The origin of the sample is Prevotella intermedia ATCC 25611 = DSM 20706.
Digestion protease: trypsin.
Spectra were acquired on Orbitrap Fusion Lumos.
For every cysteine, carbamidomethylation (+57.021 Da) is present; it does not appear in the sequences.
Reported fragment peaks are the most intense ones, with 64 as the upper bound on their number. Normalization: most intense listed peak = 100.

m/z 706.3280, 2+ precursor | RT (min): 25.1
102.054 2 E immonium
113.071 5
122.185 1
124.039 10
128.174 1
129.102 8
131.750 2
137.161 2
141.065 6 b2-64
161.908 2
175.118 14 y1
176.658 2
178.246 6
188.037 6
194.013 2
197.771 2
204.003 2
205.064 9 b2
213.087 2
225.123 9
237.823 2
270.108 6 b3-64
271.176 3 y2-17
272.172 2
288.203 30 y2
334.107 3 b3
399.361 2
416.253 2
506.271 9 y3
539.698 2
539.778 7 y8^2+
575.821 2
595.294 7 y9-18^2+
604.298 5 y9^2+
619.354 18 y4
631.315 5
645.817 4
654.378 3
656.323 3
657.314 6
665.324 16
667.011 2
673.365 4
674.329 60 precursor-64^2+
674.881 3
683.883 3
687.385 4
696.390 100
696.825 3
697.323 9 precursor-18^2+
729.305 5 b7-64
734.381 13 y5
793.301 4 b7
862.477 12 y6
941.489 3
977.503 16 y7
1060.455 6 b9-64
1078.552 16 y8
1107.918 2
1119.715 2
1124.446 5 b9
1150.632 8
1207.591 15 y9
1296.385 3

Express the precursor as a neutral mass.
1410.641 Da, obtained as 2 × (m/z − 1.00728).

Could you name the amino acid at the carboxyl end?
Arginine, written R.

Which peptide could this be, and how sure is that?
GM(ox)ETDKDIW(diox)IR, probability 90%